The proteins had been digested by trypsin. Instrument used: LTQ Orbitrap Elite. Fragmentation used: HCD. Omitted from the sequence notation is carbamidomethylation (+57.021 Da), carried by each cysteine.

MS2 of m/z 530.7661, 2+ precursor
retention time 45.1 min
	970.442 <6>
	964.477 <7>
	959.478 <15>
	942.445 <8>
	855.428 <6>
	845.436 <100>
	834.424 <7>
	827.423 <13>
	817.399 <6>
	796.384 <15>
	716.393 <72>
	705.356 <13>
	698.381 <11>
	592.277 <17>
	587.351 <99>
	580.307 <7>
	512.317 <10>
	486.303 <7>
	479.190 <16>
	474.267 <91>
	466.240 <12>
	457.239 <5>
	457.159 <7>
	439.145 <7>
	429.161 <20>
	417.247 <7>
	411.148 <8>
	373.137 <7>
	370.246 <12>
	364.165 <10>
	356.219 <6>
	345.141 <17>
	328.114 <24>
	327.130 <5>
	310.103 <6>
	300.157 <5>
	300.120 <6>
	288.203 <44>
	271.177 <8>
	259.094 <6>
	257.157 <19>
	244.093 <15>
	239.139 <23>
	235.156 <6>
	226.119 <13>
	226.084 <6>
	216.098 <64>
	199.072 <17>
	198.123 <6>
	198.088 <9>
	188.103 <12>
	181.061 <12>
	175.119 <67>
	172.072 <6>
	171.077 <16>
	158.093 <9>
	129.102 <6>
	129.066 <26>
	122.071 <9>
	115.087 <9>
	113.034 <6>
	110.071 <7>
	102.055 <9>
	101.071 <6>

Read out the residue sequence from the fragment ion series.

Given a precursor m/z of 530.7661 and a charge of 2+, the neutral mass equals 1059.518 Da.

y series, read from the C-terminus, starting from water plus a proton (19.018):
y1 175.119: +156.101 = R
y2 288.203: +113.084 = L/I
y 474.267: +186.064 = tentatively W, or A + D, or E + G, order unknown
y 587.351: +113.084 = L/I
y 716.393: +129.042 = E
y 845.436: +129.043 = E
y 959.478: +114.042 = N
From: last y ion; to: whole peptide (MH+); difference: 101.05 = T

Here is the b series, read from the N-terminus and starting from a proton (1.007):
b2 216.098: +215.091 = tentatively N + T, or Q + S, order unknown
b3 345.141: +129.043 = E

From these steps alone: TNEEL[186.064 Da]LR. Mass does not tell L from I, so L stands for either.

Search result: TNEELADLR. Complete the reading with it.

186.064: AD, 186.064 by calculation
Whole peptide: calculated 1059.520 Da, measured 1059.518.

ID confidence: firm
Fragment assignments: y7+ (845.436) | y5+ (587.351) | y4+ (474.267) | y6+ (716.393) | y1+ (175.119) | b2+ (216.098) | y2+ (288.203) | b3-NH3+ (328.114) | b2-NH3+ (199.072) | b3+ (345.141) | y8+ (959.478) | int NE (244.093) | y7-H2O+ (827.423) | a2+ (188.103) | y6-H2O+ (698.381) | y1-NH3+ (158.093) | imm. E (102.055) | b2-H2O+ (198.088) | y2-NH3+ (271.177) | y8-NH3+ (942.445) | b4-NH3+ (457.159) | int NEE (373.137) | int NE-H2O (226.084) | int EE (259.094) | y4-NH3+ (457.239) | int LAD (300.157) | b3-H2O+ (327.130)